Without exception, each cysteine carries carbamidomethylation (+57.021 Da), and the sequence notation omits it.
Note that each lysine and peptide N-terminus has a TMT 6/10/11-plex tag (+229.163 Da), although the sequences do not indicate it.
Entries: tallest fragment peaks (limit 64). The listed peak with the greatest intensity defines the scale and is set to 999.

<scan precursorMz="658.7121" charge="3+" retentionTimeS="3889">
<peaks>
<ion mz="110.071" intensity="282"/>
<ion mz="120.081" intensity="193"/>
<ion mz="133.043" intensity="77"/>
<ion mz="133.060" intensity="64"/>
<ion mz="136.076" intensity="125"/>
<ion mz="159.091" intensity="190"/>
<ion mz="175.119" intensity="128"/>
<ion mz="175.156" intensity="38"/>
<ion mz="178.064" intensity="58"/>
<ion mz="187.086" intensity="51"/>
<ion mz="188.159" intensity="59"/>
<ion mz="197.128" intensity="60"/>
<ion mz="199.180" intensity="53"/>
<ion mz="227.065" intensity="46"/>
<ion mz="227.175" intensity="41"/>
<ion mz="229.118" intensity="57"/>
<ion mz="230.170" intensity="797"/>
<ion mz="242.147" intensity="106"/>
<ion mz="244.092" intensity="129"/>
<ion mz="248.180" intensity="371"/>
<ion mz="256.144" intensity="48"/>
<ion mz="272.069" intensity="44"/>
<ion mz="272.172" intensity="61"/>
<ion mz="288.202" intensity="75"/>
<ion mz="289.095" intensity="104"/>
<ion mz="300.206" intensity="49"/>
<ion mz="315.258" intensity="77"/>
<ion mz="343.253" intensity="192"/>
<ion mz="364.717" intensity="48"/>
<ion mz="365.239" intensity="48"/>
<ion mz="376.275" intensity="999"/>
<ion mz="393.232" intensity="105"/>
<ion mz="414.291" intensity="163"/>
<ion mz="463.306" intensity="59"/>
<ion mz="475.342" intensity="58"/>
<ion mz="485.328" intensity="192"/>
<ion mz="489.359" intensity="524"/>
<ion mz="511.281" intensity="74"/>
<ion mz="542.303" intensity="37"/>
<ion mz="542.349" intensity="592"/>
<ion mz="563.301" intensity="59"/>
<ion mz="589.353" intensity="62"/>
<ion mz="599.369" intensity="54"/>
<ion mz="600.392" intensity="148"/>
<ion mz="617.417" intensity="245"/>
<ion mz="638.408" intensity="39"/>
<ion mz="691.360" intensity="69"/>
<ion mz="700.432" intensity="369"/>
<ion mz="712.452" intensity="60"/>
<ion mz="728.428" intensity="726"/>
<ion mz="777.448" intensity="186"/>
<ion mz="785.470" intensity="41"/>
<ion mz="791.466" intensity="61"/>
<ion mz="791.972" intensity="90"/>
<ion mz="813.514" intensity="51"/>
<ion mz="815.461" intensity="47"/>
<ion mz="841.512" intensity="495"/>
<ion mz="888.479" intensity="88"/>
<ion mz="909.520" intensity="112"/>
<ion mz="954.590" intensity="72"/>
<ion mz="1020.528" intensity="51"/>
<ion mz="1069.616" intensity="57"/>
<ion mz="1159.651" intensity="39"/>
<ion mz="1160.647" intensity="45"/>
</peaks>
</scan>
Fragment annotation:
376.275,y1 +K
489.359,y2 +L
617.417,y3 +Q
777.448,y4 +C
1020.528,y6 +DQ
343.253,b1 +L
414.291,b2 +A
485.328,b3 +A
542.349,b4 +G
728.428,b5 +W
841.512,b6 +L
954.590,b7 +I
1069.616,b8 +D
600.392,y3-NH3
888.479,y5-NH3
315.258,a1
700.432,a5
813.514,a6
199.180,int LI-CO
227.175,int LI
229.118,int ID
242.147,int QL
244.092,int DQ
289.095,int QC
133.043,C(cam) immonium
159.091,W immonium
230.170,whole tag
Best candidate: LAAGWLIDQCQLK
How sure: confident, 99%
PTMs: only the fixed ones | Precursor mass error: -1.5 ppm | Matched intensity: 70% | Observed mass: 1973.114 Da

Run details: For digestion, trypsin was used.